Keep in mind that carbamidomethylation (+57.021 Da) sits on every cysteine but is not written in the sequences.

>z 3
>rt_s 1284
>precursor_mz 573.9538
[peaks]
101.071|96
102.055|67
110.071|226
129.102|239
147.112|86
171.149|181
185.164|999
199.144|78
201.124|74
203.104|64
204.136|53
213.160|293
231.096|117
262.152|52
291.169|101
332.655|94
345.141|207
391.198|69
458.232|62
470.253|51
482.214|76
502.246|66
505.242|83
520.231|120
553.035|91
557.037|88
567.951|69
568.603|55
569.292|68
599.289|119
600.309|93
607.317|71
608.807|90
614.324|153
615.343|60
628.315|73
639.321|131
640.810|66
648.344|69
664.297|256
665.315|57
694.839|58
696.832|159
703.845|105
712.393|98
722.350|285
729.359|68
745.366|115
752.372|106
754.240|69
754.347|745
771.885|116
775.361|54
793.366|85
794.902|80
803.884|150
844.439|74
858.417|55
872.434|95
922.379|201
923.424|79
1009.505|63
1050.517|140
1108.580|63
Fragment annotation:
147.112  y1 +K
204.136  y2 +G
291.169  y3 +S
664.297  y6 +PM(+15.99)E
332.655  y6^2
922.379  y8 +EE
754.347  y13^2
803.884  y14^2 +V
213.160  b2 +LV
129.102  y1-H2O
722.350  y13-CH4SO^2
771.885  y14-CH4SO^2
185.164  a2
567.951  precursor-H2O^3
345.141  TEN internal
102.055  imm. E
Call: LVTENLKEEPM(+15.99)ESGK, 99%
Modified residues: oxidation on M11
Chemical formula: C72H122N18O28S
Precursor error: -0.1 ppm
Explained intensity: 48%
Measured neutral mass: 1718.840 Da

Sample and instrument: Source organism: Homo sapiens. Protease for the digest: trypsin. The peptide ions were fragmented by HCD.